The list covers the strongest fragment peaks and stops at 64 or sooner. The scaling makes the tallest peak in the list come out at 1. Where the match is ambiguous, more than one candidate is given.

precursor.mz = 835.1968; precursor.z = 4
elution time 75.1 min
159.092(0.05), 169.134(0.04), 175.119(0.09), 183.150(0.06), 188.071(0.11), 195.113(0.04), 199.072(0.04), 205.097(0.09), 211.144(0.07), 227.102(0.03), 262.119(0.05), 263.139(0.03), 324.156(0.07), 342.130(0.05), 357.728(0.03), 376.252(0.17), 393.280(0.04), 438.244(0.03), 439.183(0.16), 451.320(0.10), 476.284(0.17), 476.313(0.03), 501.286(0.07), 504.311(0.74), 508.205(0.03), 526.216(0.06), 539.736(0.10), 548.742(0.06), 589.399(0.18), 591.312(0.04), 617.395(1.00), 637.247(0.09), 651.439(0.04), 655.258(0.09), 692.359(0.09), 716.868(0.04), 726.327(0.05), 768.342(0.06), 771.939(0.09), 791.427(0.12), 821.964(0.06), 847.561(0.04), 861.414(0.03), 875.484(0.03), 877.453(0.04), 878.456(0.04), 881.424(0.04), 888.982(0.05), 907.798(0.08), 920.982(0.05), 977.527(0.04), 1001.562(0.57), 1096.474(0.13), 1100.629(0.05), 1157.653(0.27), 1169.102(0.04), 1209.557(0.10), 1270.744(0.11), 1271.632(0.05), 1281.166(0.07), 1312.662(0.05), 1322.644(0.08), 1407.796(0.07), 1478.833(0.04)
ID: [TMTpro]-AQIPPEDSEIITNM[Oxidation]AHLGVPIVTDSTLR [0.99]
Mods: a TMTpro tag on the N-terminus and oxidation on M14
Molecular formula: C139[13C]7H242N36[15N]2O48S
Share of listed intensity explained: 71%
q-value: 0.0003
Species: Mus musculus
Measured neutral mass: 3336.758 Da
Cleavage: one end was not made by the enzyme
Residues the ladder does not order: P5-I10, T12-M14, P20-I21, S25-L27
Interpreted peaks:
175.119  y(1)
183.150  internal-IP-CO
195.113  internal-PP
211.144  internal-IP
227.102  internal-PE
324.156  internal-PPE
342.130  internal-PED
376.252  b(1)
439.183  internal-PPED
476.284  y(4)
476.313  a(2)
501.286  y(9)++
504.311  b(2)
526.216  internal-PPEDS
589.399  a(3)
591.312  y(5)
617.395  b(3)
655.258  internal-PPEDSE
692.359  y(6)
791.427  y(7)
888.982  y(17)-CH4SO++
907.798  y(25)+++
920.982  y(17)++
977.527  y(18)++
1001.562  y(9)
1100.629  y(10)
1157.653  y(11)
1169.102  b(19)++
1270.744  y(12)
1312.662  y(24)++
1407.796  y(13)
1478.833  y(14)

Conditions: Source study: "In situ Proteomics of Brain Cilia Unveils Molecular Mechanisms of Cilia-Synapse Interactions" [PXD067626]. organism=Mus musculus. Sample details: extract: streptavidin-enriched biotinylated proteins; fraction: fraction 6. Digestion protease: trypsin. Fragmentation method: HCD.